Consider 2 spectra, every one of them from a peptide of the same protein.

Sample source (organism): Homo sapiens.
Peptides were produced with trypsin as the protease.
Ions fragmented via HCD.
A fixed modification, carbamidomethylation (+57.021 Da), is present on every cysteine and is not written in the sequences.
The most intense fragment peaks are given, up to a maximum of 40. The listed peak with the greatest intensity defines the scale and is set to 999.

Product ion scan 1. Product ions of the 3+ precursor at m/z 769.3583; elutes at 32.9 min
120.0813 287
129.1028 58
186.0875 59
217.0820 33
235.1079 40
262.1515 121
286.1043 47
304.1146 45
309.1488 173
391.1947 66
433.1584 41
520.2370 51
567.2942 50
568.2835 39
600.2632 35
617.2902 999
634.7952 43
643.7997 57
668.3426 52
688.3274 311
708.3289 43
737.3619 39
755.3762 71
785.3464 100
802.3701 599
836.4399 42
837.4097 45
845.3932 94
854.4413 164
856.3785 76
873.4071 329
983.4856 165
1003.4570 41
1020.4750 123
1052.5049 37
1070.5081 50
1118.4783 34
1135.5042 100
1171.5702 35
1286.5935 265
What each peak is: 262.1515 (y2) | 391.1947 (y3) | 520.2370 (y4) | 617.2902 (y5) | 309.1488 (y5^2) | 688.3274 (y6) | 802.3701 (y7) | 873.4071 (y8) | 1020.4750 (y9) | 1135.5042 (y10) | 567.2942 (b4) | 668.3426 (b5) | 755.3762 (b6) | 854.4413 (b7) | 983.4856 (b8) | 1070.5081 (b9) | 1171.5702 (b10) | 1286.5935 (b11) | 643.7997 (b11^2) | 845.3932 (b15^2) | 600.2632 (y5-NH3) | 785.3464 (y7-NH3) | 856.3785 (y8-NH3) | 1003.4570 (y9-NH3) | 1118.4783 (y10-NH3) | 737.3619 (b6-H2O) | 836.4399 (b7-H2O) | 837.4097 (b7-NH3) | 1052.5049 (b9-H2O) | 634.7952 (b11-H2O^2) | 708.3289 (b12-H2O^2) | 186.0875 (AN internal) | 217.0820 (ES internal) | 286.1043 (STD-H2O internal) | 304.1146 (STD internal) | 433.1584 (ESTD internal) | 120.0813 (Imm-F)
Likeliest peptide: KFYQTSVESTDFANAPEESR [near certain]

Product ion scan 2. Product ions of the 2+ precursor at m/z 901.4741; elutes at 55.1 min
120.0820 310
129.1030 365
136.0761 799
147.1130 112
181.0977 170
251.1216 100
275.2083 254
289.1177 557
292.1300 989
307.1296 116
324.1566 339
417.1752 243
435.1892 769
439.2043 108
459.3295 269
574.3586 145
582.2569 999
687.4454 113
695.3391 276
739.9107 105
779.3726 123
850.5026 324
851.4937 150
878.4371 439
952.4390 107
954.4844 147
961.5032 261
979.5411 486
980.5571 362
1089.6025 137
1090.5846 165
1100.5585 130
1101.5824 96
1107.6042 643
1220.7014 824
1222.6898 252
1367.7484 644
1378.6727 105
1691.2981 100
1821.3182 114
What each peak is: 147.1130 (y1) | 275.2083 (y2) | 459.3295 (y4) | 574.3586 (y5) | 687.4454 (y6) | 850.5026 (y7) | 979.5411 (y8) | 1107.6042 (y9) | 1220.7014 (y10) | 1367.7484 (y11) | 307.1296 (b2) | 435.1892 (b3) | 582.2569 (b4) | 695.3391 (b5) | 952.4390 (b7) | 129.1030 (y1-H2O) | 1089.6025 (y9-H2O) | 1090.5846 (y9-NH3) | 739.9107 (y12-NH3^2) | 289.1177 (b2-H2O) | 417.1752 (b3-H2O) | 292.1300 (YQ internal) | 120.0820 (Imm-F) | 136.0761 (Imm-Y)
Likeliest peptide: (+42.01)-TYQFLQEYLDAIKK [near certain]

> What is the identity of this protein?
Serpin B4 (SERPINB4, P48594).

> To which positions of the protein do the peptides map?
TYQFLQEYLDAIKK (112-125), KFYQTSVESTDFANAPEESR (125-144).

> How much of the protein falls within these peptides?
8% (33 of 390 residues).